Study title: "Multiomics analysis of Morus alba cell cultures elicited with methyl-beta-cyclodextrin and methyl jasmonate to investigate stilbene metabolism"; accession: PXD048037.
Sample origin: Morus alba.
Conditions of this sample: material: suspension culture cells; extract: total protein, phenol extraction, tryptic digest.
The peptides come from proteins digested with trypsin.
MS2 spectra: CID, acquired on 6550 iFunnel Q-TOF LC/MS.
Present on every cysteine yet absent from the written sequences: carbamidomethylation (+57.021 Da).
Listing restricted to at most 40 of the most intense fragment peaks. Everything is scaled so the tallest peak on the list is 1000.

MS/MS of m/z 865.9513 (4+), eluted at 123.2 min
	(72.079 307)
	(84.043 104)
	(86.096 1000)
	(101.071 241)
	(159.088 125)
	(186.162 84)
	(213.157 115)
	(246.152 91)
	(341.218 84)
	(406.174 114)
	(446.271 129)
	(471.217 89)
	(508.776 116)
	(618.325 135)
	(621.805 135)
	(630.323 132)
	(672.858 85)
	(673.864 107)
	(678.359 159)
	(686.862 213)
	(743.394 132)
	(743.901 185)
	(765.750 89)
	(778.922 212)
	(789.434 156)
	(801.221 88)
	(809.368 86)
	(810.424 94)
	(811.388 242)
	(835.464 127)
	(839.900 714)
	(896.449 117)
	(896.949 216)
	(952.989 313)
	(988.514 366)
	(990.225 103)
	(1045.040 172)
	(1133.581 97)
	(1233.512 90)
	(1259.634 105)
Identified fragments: 246.152 (y2); 446.271 (y4); 1133.581 (y10); 811.388 (y14++); 839.900 (y15++); 896.449 (y16++); 952.989 (y17++); 988.514 (y18++); 1045.040 (y19++); 213.157 (b2); 341.218 (b3); 618.325 (b5); 789.434 (b6); 508.776 (b8++); 1259.634 (b10); 630.323 (b10++); 686.862 (b11++); 743.394 (b12++); 778.922 (b13++); 835.464 (b14++); 621.805 (b10-NH3++); 678.359 (b11-NH3++); 406.174 (internal QNY); 471.217 (internal NLQD); 72.079 (imm V); 84.043 (imm E-H2O); 86.096 (imm L/I); 101.071 (imm Q); 743.901 (b12++ 13C); 896.949 (y16++ 13C)
Candidate: VLQNYK[+43.0058]NLQDIIAILGMDELSEDDKLTVAR, 55%
Observed mass: 3459.776 Da